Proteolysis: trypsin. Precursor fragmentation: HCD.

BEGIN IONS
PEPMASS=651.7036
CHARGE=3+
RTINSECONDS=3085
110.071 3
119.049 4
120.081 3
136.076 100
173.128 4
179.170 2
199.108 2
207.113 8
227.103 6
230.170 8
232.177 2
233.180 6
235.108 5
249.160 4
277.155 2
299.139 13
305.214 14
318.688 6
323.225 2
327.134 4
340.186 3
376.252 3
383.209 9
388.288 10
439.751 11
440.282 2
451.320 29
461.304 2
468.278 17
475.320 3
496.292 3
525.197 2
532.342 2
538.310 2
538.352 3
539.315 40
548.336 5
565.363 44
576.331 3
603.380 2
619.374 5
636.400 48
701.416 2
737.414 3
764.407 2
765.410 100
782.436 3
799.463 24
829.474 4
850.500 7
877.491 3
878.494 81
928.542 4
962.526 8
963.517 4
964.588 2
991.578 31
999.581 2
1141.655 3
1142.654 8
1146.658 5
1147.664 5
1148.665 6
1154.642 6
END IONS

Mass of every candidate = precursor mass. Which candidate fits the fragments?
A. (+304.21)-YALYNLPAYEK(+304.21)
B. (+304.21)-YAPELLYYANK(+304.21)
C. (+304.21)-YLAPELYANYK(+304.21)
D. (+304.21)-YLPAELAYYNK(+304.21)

Answer: B
b and y ions matched: 3 for A, 12 for B, 8 for C and 7 for D.

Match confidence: confident
Fragment annotation: 136.076 -> Imm-Y; 765.410 -> b4; 878.494 -> b5; 636.400 -> y3; 565.363 -> y2; 539.315 -> b2; 991.578 -> b6; 451.320 -> y1; 799.463 -> y4; 468.278 -> b1; 305.214 -> whole tag; 299.139 -> int(YY-CO); 207.113 -> int(YA-CO); 962.526 -> y5; 850.500 -> a5; 1154.642 -> b7; 227.103 -> int(PE); 619.374 -> y3-NH3; 235.108 -> int(YA); 548.336 -> y2-NH3; 327.134 -> int(YY); 249.160 -> int(LY-CO); 737.414 -> a4; 782.436 -> y4-NH3; 340.186 -> int(PEL); 440.282 -> a1; 199.108 -> int(PE-CO); 277.155 -> int(LY); 538.310 -> y6++